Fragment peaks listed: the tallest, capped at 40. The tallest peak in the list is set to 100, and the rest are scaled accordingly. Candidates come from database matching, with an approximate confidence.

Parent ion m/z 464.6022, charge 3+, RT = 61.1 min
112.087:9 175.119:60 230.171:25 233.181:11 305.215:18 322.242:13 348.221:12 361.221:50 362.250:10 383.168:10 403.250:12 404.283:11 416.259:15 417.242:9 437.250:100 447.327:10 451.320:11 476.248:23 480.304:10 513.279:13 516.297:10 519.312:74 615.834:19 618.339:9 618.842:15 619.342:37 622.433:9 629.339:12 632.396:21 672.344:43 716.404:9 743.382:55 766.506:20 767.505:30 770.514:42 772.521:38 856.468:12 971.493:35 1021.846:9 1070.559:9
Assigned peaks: 175.119 = y1 +R, 361.221 = y3 +VS, 476.248 = y4 +D, 437.250 = y8^2+, 404.283 = b1 +[TMTpro]-V, 519.312 = b2 +D, 632.396 = b3 +I, 516.297 = b7^2+, 672.344 = y6-17, 743.382 = y7-17, 856.468 = y8-17, 971.493 = y9-17, 112.087 = Imm-R-17, 305.215 = intact tag
Peptide matches:
  [TMTpro]-VDIAGRDVSR (firm)
Modifications: a TMTpro tag on the N-terminus
Formula: C52[13C]7H103N17[15N]2O19
Calculated mass: 1390.7853 Da
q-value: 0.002
Organism: Mus musculus
Neutral mass: 1390.785 Da
Order not fixed by the main ion series: A4-R6, V8-S9

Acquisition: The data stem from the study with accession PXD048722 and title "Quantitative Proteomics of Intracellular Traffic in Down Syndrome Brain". The sample was taken from Mus musculus. Sample details: strain: Ts65Dn x B6C3F1 offspring; material: cerebral cortex synaptic fraction; extract: Triton-insoluble synaptic fraction. Proteolytic enzyme: trypsin. The measurements were made on Orbitrap Fusion.